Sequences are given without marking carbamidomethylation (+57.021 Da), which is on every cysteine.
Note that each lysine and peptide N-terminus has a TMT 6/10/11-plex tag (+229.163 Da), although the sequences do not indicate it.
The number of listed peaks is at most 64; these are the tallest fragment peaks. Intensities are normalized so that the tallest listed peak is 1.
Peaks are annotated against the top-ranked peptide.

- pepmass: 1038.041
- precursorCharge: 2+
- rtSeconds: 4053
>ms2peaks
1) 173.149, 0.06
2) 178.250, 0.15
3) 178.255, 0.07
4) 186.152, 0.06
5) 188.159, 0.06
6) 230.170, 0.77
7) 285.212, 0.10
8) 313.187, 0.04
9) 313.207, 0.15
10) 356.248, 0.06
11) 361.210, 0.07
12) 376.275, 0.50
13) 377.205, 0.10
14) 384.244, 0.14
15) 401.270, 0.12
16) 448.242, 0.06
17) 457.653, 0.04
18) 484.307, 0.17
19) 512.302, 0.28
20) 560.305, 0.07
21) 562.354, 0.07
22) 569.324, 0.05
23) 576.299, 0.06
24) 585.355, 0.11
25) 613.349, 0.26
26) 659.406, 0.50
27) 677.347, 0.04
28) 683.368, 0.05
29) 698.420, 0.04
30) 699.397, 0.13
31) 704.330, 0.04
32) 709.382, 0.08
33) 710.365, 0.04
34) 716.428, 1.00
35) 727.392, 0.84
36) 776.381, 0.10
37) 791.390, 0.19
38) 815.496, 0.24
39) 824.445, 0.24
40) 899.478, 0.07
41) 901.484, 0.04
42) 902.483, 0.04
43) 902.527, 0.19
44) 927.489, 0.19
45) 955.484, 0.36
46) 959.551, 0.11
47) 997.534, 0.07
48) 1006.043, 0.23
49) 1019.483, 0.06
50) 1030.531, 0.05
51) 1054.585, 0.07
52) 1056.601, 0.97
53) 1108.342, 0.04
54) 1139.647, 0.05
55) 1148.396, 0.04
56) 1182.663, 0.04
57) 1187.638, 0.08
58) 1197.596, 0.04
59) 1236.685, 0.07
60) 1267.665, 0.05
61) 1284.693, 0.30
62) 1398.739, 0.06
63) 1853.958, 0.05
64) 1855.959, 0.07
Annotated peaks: 716.428 y4; 1056.601 y8; 727.392 b5-CH4SO; 230.170 whole tag; 659.406 y3; 376.275 y1; 955.484 b7-CH4SO; 1284.693 y10; 512.302 b3-CH4SO; 613.349 b4-CH4SO; 815.496 y5; 824.445 b6-CH4SO; 1006.043 precursor-CH4SO++; 902.527 y6; 791.390 b5; 384.244 b2-CH4SO; 699.397 y4-NH3; 959.551 y7; 377.205 b1; 1187.638 y9; 562.354 y2; 576.299 b3; 1019.483 b7; 448.242 b2; 1398.739 y11; 1267.665 y10-NH3; 677.347 b4; 698.420 y4-H2O
Shortlist:
  M[Oxidation]AQTNPMPGSVGPWK, confident, 99%
Modifications: oxidation on M1; Theoretical neutral mass: 2074.0745 Da; Intensity explained: 75%; Bond coverage: 14 of 14; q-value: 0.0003; Protein's organism: Bos taurus; Order not fixed by the main ion series: none

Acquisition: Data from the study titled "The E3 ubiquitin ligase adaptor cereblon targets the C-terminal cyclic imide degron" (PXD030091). The study covers Homo sapiens and Bos taurus. Experimental condition: material: eye lens; extract: tryptic peptides, high-pH reversed-phase fraction; fraction: 4. Digestion of the proteins employed trypsin. Run on Orbitrap Fusion Lumos, fragmented with HCD.